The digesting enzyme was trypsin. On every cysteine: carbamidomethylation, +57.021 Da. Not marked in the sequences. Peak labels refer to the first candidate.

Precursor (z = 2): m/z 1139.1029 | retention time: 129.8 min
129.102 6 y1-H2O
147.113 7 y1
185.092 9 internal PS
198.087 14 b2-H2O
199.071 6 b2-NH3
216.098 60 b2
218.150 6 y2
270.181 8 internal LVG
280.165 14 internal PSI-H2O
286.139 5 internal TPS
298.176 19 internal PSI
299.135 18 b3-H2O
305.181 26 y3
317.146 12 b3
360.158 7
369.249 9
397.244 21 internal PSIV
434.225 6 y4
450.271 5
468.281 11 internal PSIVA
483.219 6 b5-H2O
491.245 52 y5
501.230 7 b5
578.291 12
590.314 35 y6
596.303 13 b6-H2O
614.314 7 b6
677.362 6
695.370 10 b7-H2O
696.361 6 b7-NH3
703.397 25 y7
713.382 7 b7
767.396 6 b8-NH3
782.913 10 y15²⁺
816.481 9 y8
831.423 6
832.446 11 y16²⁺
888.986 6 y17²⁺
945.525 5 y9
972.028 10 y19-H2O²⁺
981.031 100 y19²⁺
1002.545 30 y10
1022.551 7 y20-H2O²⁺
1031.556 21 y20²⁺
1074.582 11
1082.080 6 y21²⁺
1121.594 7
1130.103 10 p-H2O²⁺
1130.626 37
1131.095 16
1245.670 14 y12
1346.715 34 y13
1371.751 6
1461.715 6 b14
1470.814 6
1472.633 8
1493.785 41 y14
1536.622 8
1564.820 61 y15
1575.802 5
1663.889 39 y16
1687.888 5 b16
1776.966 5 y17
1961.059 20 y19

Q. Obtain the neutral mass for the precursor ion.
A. Neutral mass = 2 × (m/z − 1.00728) = 2276.191 Da.

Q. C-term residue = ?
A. Lysine [K].

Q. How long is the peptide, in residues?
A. Residues: 22.

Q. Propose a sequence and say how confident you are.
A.
* NTTPSIVAFTDKGEILVGESAK [secure, 99%]

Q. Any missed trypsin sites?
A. Missed after K12; count 1.

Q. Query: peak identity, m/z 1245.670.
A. The peak at m/z 1245.670 comes from y12, that is, the last 12 residues (DKGEILVGESAK), charge 1+.